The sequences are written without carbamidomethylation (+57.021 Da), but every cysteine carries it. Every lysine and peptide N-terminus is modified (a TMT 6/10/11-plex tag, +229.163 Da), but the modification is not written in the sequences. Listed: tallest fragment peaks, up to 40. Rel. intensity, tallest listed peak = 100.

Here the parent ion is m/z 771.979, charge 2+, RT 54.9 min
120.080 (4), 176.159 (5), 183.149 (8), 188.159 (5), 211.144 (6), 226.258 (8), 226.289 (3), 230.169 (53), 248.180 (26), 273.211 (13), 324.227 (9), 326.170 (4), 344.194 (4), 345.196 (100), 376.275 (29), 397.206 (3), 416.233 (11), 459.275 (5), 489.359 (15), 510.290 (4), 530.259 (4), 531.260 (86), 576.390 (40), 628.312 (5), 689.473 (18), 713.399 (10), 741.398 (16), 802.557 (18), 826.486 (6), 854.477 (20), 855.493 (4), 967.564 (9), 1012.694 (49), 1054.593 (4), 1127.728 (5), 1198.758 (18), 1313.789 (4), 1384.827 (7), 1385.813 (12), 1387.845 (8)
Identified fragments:
| m/z | ion |
|---|---|
| 376.28 | y(1) |
| 489.36 | y(2) |
| 576.39 | y(3) |
| 689.47 | y(4) |
| 802.56 | y(5) |
| 1012.69 | y(7) |
| 1127.73 | y(8) |
| 1198.76 | y(9) |
| 345.20 | b(1) |
| 416.23 | b(2) |
| 531.26 | b(3) |
| 628.31 | b(4) |
| 741.40 | b(5) |
| 854.48 | b(6) |
| 967.56 | b(7) |
| 1054.59 | b(8) |
| 713.40 | a(5) |
| 826.49 | a(6) |
| 183.15 | int(PI-28) |
| 211.14 | int(PI) |
| 324.23 | int(PIL) |
| 326.17 | int(DPI) |
| 397.21 | int(ADPI) |
| 230.17 | cleaved tag |
Match: N(deam)ADPILISLK - high, 99%
Mods: deamidation on N1
Molecular formula: C65[13C]8H125N13[15N]2O20
Cleavages seen: 9 of 9
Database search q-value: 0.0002
Taxon: Homo sapiens
Neutral mass: 1541.943 Da
Order not shown by the fragments: none

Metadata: The sample derives from Homo sapiens. Digestion was done with trypsin. Acquisition: HCD on Orbitrap Fusion.